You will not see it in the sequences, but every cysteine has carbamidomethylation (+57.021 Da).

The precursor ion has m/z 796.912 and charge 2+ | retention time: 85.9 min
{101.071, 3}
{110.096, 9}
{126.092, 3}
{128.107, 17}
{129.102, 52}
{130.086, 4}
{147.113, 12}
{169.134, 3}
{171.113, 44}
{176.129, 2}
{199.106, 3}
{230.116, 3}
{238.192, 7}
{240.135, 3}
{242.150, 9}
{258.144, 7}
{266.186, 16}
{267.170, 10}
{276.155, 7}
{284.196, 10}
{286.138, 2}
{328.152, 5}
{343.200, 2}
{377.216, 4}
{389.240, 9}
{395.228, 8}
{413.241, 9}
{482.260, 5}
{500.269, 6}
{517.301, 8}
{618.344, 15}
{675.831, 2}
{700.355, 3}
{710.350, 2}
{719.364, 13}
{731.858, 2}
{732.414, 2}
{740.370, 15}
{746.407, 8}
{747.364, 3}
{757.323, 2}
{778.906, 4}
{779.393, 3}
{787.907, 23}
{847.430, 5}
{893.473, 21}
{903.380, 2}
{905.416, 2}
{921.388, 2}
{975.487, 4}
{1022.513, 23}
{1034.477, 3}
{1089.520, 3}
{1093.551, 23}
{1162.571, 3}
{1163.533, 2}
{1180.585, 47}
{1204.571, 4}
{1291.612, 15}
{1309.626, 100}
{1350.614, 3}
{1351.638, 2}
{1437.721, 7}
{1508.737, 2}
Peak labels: 101.071 = Q immonium | 128.107 = a1 | 129.102 = y1-H2O | 130.086 = y1-NH3 | 147.113 = y1 | 230.116 = internal QT | 242.150 = internal QL | 258.144 = y2-H2O | 266.186 = b2-H2O | 267.170 = b2-NH3 | 276.155 = y2 | 284.196 = b2 | 343.200 = internal TQL | 389.240 = y3 | 395.228 = b3-H2O | 413.241 = b3 | 482.260 = b4-H2O | 500.269 = b4 | 517.301 = y4 | 618.344 = y5 | 700.355 = b6 | 710.350 = y12-H2O++ | 719.364 = y12++ | 746.407 = y6 | 787.907 = p-H2O++ | 847.430 = b7 | 893.473 = y7 | 975.487 = b8 | 1022.513 = y8 | 1093.551 = y9 | 1162.571 = y10-H2O | 1180.585 = y10 | 1204.571 = b10 | 1291.612 = y11-H2O | 1309.626 = y11 | 1437.721 = y12
ID: (ac)-LKESAEFQTQLEK
Match confidence: 0.99
Backbone bonds with an ion: 12 of 12
Protein: Nucleoprotein TPR (TPR, P12270)
Residues: 994-1006
Organism: Homo sapiens
Stretches of unproven order: none

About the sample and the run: The sample was sourced from Homo sapiens. Proteolysis: trypsin. The spectra were recorded with HCD fragmentation.